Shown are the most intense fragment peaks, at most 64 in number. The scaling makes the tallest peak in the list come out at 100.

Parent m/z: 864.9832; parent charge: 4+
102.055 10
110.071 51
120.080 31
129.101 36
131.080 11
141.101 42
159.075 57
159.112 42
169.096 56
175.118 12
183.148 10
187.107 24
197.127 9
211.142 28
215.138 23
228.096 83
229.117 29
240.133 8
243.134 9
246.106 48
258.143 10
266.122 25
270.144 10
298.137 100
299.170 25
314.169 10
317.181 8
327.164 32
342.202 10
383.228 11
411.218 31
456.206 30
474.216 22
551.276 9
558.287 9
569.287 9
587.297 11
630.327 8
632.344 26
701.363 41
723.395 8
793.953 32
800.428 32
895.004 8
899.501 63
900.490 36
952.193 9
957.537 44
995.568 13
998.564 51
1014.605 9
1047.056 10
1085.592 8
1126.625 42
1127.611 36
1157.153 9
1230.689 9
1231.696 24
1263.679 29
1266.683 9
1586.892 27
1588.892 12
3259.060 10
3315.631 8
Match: TGSVELPAEIFGVEKISIPLIHQVVVAQNAAAR (0.99)
Calculated monoisotopic mass: 3455.9140 Da; Precursor error: -3.0 ppm; Intensity explained: 83%; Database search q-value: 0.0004; Protein match: Large ribosomal subunit protein uL4 (rplD, Q9L0D9); Location: 14-46; Measured neutral mass: 3455.904 Da
Interpreted peaks: 102.055 imm E; 110.071 imm H; 120.080 imm F; 131.080 a2; 141.101 internal PA-28; 159.075 b2; 159.112 internal SV-28; 169.096 internal PA; 175.118 y1; 183.148 internal LP-28; 187.107 internal SV; 211.142 internal LP; 215.138 internal EL-28; 228.096 b3-18; 229.117 internal VE; 240.133 internal EK-18; 243.134 internal EL; 246.106 b3; 258.143 internal EK; 266.122 internal HQ; 298.137 internal PAE; 299.170 internal VAQ; 314.169 internal AEI; 327.164 b4-18; 342.202 internal VEL; 411.218 internal ELPA; 456.206 b5-18; 474.216 b5; 558.287 internal PAEIF; 569.287 b6-18; 587.297 b6; 630.327 y6; 632.344 y12^2; 701.363 y7; 793.953 y15^2; 800.428 y8; 899.501 y9; 957.537 y27^3; 998.564 y10; 1014.605 y19^2; 1126.625 y11; 1157.153 y22^2; 1230.689 y23^2; 1263.679 y12; 1586.892 y15

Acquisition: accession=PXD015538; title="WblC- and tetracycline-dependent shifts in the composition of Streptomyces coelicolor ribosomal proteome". Sampled organism(s): Streptomyces coelicolor A3(2). Conditions of this sample: strain: A3(2); material: 70S ribosome fraction; genotype: wblC deletion mutant; treatment: tetracycline; dose: 0.25 µg/ml; time: 2 h. Digested with trypsin. Spectra were recorded on Q Exactive using HCD fragmentation.